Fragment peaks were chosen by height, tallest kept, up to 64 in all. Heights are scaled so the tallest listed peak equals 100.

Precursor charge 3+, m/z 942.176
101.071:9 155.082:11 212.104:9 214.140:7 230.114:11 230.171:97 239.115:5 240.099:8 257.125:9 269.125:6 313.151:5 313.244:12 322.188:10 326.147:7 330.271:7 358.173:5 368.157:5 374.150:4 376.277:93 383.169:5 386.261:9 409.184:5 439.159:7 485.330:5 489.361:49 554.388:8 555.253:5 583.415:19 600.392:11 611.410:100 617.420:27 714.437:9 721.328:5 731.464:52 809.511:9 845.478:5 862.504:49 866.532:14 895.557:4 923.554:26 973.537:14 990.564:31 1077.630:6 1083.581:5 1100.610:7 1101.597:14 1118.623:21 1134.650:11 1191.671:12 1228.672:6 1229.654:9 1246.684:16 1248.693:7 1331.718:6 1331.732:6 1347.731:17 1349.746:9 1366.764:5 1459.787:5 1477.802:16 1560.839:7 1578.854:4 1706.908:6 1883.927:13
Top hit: GPVK[+229.1629]PTGGPGGGGTQTQQQMNQLK[+229.1629]
Confidence: 0.99
Other possibilities: none
Chemical formula: C114[13C]8H204N34[15N]2O38S | Monoisotopic mass: 2823.5067 Da | Intensity explained: 86% | Bond coverage: 19 of 23 | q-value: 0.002 | From protein: Probable ATP-dependent RNA helicase DDX6 (DDX6, P26196) | Residues: 23-46 | Neutral mass: 2823.506 Da
What each peak is:
376.277 y_1
489.361 y_2
617.420 y_3
731.464 y_4
862.504 y_5
990.564 y_6
1118.623 y_7
1246.684 y_8
1347.731 y_9
155.082 b_2
611.410 b_4
809.511 b_6
866.532 b_7
923.554 b_8
1077.630 b_10
1134.650 b_11
1191.671 b_12
1248.693 b_13
1349.746 b_14
1477.802 b_15
1578.854 b_16
1706.908 b_17
600.392 y_3-NH3
714.437 y_4-NH3
845.478 y_5-NH3
973.537 y_6-NH3
1101.597 y_7-NH3
1229.654 y_8-NH3
1331.732 b_14-H2O
1459.787 b_15-H2O
1560.839 b_16-H2O
583.415 a_4
895.557 a_8
212.104 internal GGP
230.114 internal TQ
257.125 internal QQ
269.125 internal GGPG
313.151 internal PTGG
326.147 internal PGGGG
358.173 internal QTQ
374.150 internal QMN
554.388 internal PVK[+229.1629]
101.071 imm(Q)
230.171 cleaved tag

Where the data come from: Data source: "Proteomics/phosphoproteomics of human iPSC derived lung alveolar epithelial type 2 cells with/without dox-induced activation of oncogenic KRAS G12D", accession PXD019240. Sample: Homo sapiens. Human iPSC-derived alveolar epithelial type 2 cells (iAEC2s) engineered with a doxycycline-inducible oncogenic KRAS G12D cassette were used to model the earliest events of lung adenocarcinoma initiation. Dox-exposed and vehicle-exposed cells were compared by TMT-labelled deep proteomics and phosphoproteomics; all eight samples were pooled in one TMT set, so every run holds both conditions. Conditions of this sample: strain: iPSC line with NKX2-1 GFP and SFTPC tdTomato reporters; material: iPSC-derived alveolar epithelial type 2 cells; genotype: doxycycline-inducible KRAS G12D in AAVS1; extract: whole proteome; tmt mix: doxycycline vs vehicle. The peptides result from digestion with trypsin. Acquisition instrument: Q Exactive HF-X. Where isotope peaks gave a fragment's charge, it was converted to its singly charged m/z.